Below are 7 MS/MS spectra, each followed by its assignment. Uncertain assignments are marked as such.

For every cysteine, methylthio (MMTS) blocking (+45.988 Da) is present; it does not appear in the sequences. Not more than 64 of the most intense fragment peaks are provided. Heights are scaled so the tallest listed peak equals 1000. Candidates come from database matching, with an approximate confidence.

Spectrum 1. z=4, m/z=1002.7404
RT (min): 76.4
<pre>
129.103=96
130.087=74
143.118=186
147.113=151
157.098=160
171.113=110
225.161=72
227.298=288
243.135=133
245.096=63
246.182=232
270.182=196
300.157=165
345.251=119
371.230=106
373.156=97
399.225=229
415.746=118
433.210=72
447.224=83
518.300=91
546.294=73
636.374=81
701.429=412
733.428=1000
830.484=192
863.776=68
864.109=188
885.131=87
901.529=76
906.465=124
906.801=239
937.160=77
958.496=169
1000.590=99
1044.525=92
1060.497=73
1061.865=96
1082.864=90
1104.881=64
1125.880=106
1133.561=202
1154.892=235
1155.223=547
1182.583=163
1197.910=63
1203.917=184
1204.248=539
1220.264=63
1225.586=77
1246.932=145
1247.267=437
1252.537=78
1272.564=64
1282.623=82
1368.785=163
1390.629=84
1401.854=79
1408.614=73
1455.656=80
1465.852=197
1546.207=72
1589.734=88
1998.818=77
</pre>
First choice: unknown
Neutral mass: 4006.932 Da

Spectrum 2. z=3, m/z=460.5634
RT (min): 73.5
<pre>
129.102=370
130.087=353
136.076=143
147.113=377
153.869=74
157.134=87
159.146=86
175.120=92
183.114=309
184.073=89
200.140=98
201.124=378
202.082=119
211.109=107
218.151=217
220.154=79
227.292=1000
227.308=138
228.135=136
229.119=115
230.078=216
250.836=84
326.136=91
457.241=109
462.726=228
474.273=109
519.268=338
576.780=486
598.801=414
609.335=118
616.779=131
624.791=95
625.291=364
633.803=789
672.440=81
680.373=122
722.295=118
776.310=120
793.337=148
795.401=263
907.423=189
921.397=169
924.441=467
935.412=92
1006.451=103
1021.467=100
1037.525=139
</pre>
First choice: LNDLEDALQQAK and a sodium ion in place of a proton (+21.982 Da), position not fixed by the fragments
Conf.: 90%
Protein's organism: Homo sapiens
Neutral mass: 1378.668 Da
Ion assignments:
129.102 → y1-H2O
130.087 → y1-NH3
147.113 → y1
200.140 → a2
201.124 → y2-NH3
202.082 → int(ND-CO)
211.109 → b2-NH3
218.151 → y2
228.135 → b2
229.119 → int(DL)
230.078 → int(ND)
326.136 → b3-NH3
457.241 → y4-NH3
462.726 → y8^2+
474.273 → y4
519.268 → y9^2+
576.780 → y10^2+
625.291 → y11-NH3^2+
633.803 → y11^2+
722.295 → b6
776.310 → b7-NH3
793.337 → b7
795.401 → y7
907.423 → y8-NH3
924.441 → y8
1037.525 → y9

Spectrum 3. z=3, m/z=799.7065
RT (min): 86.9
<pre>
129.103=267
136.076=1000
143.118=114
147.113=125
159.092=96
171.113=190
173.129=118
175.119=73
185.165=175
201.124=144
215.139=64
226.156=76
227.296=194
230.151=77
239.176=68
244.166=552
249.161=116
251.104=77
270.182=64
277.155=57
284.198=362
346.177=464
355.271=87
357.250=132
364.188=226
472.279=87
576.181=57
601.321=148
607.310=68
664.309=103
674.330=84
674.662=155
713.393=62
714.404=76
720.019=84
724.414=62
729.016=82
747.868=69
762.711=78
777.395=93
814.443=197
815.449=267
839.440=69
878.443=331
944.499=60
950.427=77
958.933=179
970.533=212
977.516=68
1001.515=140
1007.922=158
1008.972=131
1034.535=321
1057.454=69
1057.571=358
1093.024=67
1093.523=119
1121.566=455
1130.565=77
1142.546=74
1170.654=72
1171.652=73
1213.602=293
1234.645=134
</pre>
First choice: LGLVDDEDTKT(+79.97)EGETIEDLPK
Conf.: 90%
Also possible: LGLVDDEDT(+79.97)KTEGETIEDLPK (confidence 10%)
Mods: phosphorylation on T11
Precursor error: +3.9 ppm
Neutral mass: 2396.098 Da
Ion assignments (top candidate):
129.103 → y1-H2O
143.118 → a2
147.113 → y1
171.113 → b2
226.156 → y2-H2O
244.166 → y2
270.182 → int(GLV)
284.198 → b3
357.250 → y3
472.279 → y4
601.321 → y5
714.404 → y6
815.449 → y7
944.499 → y8
958.933 → y17-H3PO4^2+
1001.515 → y9
1007.922 → y17^2+
1057.454 → y18^2+
1093.523 → y20-H3PO4^2+
1130.565 → y10
1213.602 → y11-H3PO4

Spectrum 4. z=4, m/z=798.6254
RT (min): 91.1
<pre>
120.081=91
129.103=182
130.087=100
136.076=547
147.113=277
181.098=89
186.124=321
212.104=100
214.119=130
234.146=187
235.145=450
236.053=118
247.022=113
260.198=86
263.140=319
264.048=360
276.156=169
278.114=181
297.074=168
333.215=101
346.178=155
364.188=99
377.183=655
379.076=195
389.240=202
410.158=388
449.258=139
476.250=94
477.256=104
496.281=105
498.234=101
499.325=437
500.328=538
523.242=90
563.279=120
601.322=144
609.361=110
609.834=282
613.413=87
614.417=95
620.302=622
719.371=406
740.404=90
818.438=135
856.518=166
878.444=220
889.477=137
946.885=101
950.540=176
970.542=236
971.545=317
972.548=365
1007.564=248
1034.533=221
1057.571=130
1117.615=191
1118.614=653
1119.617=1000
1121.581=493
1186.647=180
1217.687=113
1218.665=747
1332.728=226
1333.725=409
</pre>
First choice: ACTVLGDHGGEGM(+15.99)SLW(+15.99)EALPTVAVVGGQSSGK
Conf.: 15%
Also possible: ACTVLGDH(+15.99)GGEGM(+15.99)SLWEALPTVAVVGGQSSGK (confidence 15%)
Neutral mass: 3190.472 Da
Ion assignments (top candidate):
129.103 → y1-H2O
130.087 → y1-NH3
147.113 → y1
186.124 → y2-H2O
563.279 → y6
620.302 → y7
719.371 → y8
818.438 → y9
889.477 → y10
946.885 → b18^2+
970.542 → y11-H2O
1186.647 → y13

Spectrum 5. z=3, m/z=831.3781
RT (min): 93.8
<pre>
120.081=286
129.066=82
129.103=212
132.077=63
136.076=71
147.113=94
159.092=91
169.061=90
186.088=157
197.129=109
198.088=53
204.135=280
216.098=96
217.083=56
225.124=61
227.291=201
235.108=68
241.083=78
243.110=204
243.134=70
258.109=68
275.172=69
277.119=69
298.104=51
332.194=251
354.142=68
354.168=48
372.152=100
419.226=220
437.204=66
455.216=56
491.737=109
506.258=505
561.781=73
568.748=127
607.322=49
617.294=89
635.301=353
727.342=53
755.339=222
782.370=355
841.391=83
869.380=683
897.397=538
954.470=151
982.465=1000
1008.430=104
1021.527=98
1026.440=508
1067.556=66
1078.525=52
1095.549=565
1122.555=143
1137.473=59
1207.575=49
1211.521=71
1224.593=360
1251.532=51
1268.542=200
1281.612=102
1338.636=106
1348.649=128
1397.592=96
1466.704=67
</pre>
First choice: EIET(-18.01)YHNLLEGGQEDFESSGAGK
Conf.: 55%
Also possible: EIE(-18.01)TYHNLLEGGQEDFESSGAGK (confidence 30%)
Protein's organism: Homo sapiens
Neutral mass: 2491.112 Da
Ion assignments (top candidate):
120.081 → imm(F)
129.066 → int(GA)
129.103 → y1-H2O
136.076 → imm(Y)
147.113 → y1
186.088 → int(GQ)
198.088 → int(SGA-H2O)
204.135 → y2
216.098 → int(SGA)
217.083 → int(ES)
225.124 → b2-H2O
243.110 → int(GGQ)
243.134 → b2
258.109 → int(QE)
275.172 → y3
277.119 → int(FE)
332.194 → y4
354.168 → b3-H2O
372.152 → int(EGGQ)
419.226 → y5
437.204 → b4-H2O
455.216 → b4
491.737 → b8^2+
506.258 → y6
568.748 → y11-H2O^2+
617.294 → y7-H2O
635.301 → y7
727.342 → a6
755.339 → b6
782.370 → y8
841.391 → a7
869.380 → b7
897.397 → y9
954.470 → a8
982.465 → b8
1008.430 → y10-H2O
1026.440 → y10
1067.556 → a9
1078.525 → b9-NH3
1095.549 → b9
1137.473 → y11-NH3
1207.575 → b10-NH3
1211.521 → y12
1224.593 → b10
1268.542 → y13
1281.612 → b11
1338.636 → b12
1397.592 → y14
1466.704 → b13

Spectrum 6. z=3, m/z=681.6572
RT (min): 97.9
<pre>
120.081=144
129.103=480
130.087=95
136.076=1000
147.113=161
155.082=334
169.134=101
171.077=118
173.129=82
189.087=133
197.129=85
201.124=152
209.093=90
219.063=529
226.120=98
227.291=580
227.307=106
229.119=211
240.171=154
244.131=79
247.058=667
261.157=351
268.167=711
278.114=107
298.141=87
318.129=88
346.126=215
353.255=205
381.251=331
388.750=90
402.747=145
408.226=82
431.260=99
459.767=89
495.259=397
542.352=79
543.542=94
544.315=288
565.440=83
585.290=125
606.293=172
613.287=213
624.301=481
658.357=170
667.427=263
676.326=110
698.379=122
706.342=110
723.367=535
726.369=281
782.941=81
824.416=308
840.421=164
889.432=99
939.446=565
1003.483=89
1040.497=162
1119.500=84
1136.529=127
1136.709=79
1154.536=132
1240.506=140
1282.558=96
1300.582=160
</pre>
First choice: CPVPGILYNTN(+0.98)TVESFNK
Conf.: 99%
Mods: deamidation on N11
Precursor error: +0.4 ppm
Neutral mass: 2041.950 Da
Ion assignments:
120.081 → imm(F)
129.103 → y1-H2O
130.087 → y1-NH3
136.076 → imm(Y)
147.113 → y1
155.082 → int(PG)
169.134 → int(PV-CO)
173.129 → int(TV-CO)
197.129 → int(PV)
201.124 → int(TV)
219.063 → a2
229.119 → int(VE)
244.131 → y2-NH3
247.058 → b2
261.157 → y2
268.167 → int(PGI)
278.114 → int(YN)
318.129 → a3
346.126 → b3
381.251 → int(PGIL)
408.226 → y3
495.259 → y4
544.315 → int(PGILY)
585.290 → a6
606.293 → y5-H2O
613.287 → b6
624.301 → y5
658.357 → int(PGILYN)
698.379 → a7
706.342 → y6-NH3
723.367 → y6
726.369 → b7
824.416 → y7
840.421 → y15-H2O^2+
889.432 → b8
939.446 → y8
1003.483 → b9
1040.497 → y9
1136.529 → y10-H2O
1154.536 → y10
1300.582 → y11-NH3

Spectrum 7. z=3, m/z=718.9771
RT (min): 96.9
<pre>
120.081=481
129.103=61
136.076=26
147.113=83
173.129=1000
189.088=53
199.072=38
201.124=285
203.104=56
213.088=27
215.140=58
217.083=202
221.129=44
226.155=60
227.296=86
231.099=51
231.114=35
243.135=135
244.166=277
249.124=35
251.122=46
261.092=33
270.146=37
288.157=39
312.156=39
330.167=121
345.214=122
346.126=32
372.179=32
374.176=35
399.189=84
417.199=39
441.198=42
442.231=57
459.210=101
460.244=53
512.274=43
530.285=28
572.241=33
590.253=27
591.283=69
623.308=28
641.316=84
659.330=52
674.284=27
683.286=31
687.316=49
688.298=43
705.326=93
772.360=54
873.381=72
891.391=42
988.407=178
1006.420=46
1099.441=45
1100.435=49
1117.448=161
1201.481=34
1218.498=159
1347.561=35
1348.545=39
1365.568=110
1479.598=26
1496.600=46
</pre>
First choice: SLSELEMFTE(-18.01)DGENMDTPK
Conf.: 45%
Also possible: SLSELEMFTED(-18.01)GENMDTPK (confidence 35%); SLSELEMFTEDGE(-18.01)NMDTPK (confidence 10%)
Neutral mass: 2153.909 Da
Ion assignments (top candidate):
120.081 → imm(F)
129.103 → y1-H2O
147.113 → y1
173.129 → a2
189.088 → int(SE-CO)
199.072 → int(SE-H2O)
201.124 → b2
213.088 → int(TE(-18.01))
215.140 → int(EL-CO)
217.083 → int(SE)
221.129 → int(FT-CO)
226.155 → y2-H2O
231.114 → int(FT-H2O)
243.135 → int(EL)
244.166 → y2
249.124 → int(FT)
261.092 → int(EM)
270.146 → b3-H2O
288.157 → b3
312.156 → int(LSE-H2O)
330.167 → int(LSE)
345.214 → y3
372.179 → int(ELE)
374.176 → int(LEM)
399.189 → b4-H2O
417.199 → b4
442.231 → y4-H2O
459.210 → int(SELE)
460.244 → y4
512.274 → b5-H2O
530.285 → b5
591.283 → y5
641.316 → b6-H2O
659.330 → b6
674.284 → y12-H2O^2+
683.286 → y12^2+
687.316 → y6-H2O
688.298 → y6-NH3
705.326 → y6
772.360 → b7-H2O
873.381 → y8-H2O
891.391 → y8
988.407 → y9-H2O
1006.420 → y9
1099.441 → y10-H2O
1100.435 → y10-H2O 13C
1117.448 → y10
1201.481 → y11-NH3
1218.498 → y11
1347.561 → y12-H2O
1348.545 → y12-NH3
1365.568 → y12
1496.600 → y13

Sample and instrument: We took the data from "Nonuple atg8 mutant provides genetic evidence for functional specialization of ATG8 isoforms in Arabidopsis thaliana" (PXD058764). This sample is of Arabidopsis thaliana origin. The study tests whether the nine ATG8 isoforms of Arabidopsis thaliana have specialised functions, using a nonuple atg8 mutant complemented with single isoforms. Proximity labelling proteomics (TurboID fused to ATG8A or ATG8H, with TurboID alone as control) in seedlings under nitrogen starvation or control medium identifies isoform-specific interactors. The proteins were cleaved with trypsin. Instrument and fragmentation method: Orbitrap Exploris 480, HCD.